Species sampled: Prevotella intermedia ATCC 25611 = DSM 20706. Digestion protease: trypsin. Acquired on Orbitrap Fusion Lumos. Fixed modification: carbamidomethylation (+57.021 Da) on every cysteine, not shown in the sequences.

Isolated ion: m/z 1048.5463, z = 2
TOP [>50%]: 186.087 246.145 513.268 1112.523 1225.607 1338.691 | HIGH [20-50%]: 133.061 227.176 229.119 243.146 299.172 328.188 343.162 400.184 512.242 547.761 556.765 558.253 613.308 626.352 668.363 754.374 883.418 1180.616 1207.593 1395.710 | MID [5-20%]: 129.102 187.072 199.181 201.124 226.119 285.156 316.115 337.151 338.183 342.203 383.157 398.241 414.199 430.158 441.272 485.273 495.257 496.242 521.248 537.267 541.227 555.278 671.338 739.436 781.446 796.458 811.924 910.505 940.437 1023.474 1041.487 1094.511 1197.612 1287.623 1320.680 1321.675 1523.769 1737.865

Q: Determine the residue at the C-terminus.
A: N (asparagine).

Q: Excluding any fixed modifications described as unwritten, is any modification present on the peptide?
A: Modifications to report: none.

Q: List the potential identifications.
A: DAENKPVEGTAILGQVDILN 99%

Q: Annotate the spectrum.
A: 133.061 y1, 186.087 int GQ, 187.072 b2, 199.181 int IL-CO, 227.176 int IL, 229.119 y2-NH3, 243.146 int NK, 246.145 y2, 285.156 int GQV, 299.172 int LGQ, 316.115 b3, 328.188 int VDI, 342.203 y3-NH3, 343.162 int QVD, 398.241 int LGQV, 400.184 int GQVD, 430.158 b4, 441.272 int VDIL, 512.242 b10-H2O(2+), 521.248 b10(2+), 541.227 b5-NH3, 547.761 b11-H2O(2+), 555.278 int PVEGTA, 556.765 b11(2+), 558.253 b5, 613.308 b12(2+), 754.374 b7, 811.924 b16(2+), 883.418 b8, 940.437 b9, 1023.474 b10-H2O, 1041.487 b10, 1094.511 b11-H2O, 1112.523 b11, 1197.612 a12, 1207.593 b12-H2O, 1225.607 b12, 1320.680 b13-H2O, 1321.675 b13-NH3, 1338.691 b13, 1395.710 b14, 1523.769 b15, 1737.865 b17